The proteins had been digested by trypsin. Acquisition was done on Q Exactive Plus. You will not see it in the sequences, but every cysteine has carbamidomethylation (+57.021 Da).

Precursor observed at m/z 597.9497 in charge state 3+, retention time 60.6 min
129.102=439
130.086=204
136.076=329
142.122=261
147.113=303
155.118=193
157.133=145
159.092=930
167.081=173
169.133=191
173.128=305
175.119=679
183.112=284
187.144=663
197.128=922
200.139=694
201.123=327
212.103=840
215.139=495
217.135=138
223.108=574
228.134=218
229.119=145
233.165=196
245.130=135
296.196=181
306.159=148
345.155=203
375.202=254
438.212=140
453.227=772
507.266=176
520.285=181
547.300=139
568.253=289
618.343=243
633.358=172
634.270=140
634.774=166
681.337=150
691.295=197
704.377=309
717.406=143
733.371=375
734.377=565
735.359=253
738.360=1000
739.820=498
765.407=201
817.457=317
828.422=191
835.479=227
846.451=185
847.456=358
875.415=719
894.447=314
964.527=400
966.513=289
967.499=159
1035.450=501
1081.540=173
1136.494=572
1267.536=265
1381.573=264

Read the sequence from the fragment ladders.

The precursor ion (m/z 597.9497, charge 3+) has a neutral mass of 1790.827 Da.

y series from the C-terminal end, starting value H2O + H+ (19.018):
y1 175.119: +156.101 = R
y2 306.159: +131.040 = M
y3 453.227: +147.068 = F
y4 568.253: +115.026 = D
y5 681.337: +113.084 = L/I
y6 738.360: +57.023 = G
y7 875.415: +137.055 = H
y8 1035.450: +160.035 = C(+57.02)
y9 1136.494: +101.044 = T
y10 1267.536: +131.042 = M
y11 1381.573: +114.037 = N
Remainder from the last y ion to MH+: 410.26 = residues left unassigned

Result: {410.26}NMTCHGLDFMR, incomplete where a mass is shown. L = Leu or Ile.

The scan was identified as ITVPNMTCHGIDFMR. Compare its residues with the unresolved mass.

The gap of 410.26 is ITVP, calculated 410.253.
Calculated mass 1790.827 Da; observed 1790.827 Da.

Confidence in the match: 0.99
Fragment matches:
* 175.12 = y1
* 187.14 = a2
* 197.13 = b2-H2O
* 215.14 = b2
* 296.20 = b3-H2O
* 306.16 = y2
* 438.21 = y7++
* 453.23 = y3
* 568.25 = y4
* 634.27 = y10++
* 634.77 = y10++ M+1
* 681.34 = y5
* 691.30 = y11++
* 738.36 = y6
* 739.82 = y12++
* 875.42 = y7
* 1035.45 = y8
* 1136.49 = y9
* 1267.54 = y10
* 1381.57 = y11